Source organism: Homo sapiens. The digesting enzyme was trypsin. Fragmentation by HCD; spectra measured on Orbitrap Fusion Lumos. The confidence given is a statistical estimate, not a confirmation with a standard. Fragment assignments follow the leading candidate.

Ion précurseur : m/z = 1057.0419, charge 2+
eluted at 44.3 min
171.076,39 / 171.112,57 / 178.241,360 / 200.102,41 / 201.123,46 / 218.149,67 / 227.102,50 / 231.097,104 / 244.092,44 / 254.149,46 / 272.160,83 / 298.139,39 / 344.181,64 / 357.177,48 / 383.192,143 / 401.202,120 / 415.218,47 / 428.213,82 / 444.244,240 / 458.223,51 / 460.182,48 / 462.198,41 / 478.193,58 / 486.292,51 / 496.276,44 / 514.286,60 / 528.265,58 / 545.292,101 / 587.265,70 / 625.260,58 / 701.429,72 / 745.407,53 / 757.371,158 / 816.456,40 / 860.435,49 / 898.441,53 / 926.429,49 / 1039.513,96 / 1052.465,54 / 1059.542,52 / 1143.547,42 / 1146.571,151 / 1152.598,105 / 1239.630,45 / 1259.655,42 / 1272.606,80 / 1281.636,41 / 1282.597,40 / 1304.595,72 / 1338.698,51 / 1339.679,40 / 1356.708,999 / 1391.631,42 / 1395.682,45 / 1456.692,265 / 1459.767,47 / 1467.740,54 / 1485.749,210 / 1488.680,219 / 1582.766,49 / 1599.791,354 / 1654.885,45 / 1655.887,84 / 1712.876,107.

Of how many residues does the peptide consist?
The peptide has 19 residues.

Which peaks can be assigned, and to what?
b2+	171.112
internal VT	201.123
internal EP	227.102
internal TE	231.097
internal NE	244.092
b3-H2O+	254.149
b3+	272.160
internal TEL	344.181
internal ELN	357.177
b4-H2O+	383.192
b4+	401.202
internal TELN	458.223
a5+	486.292
b5-H2O+	496.276
b5+	514.286
y6+	701.429
b7+	757.371
y7+	816.456
b16++	898.441
y9+	1059.542
y10+	1146.571
y11+	1259.655
y12-H2O+	1338.698
y12-NH3+	1339.679
y12+	1356.708
y13-H2O+	1467.740
y13+	1485.749
y14-NH3+	1582.766
y14+	1599.791
y15+	1712.876

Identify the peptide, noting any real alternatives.
AVTELNEPLSNEDRNLLSV
ID confidence: 0.99

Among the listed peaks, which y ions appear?
y6, y7, y9, y10, y11, y12, y13, y14 and y15.

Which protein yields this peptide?
14-3-3 protein eta (YWHAH, Q04917), residues 29 to 47.

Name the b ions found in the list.
b2, b3, b4, b5, b7 and b16.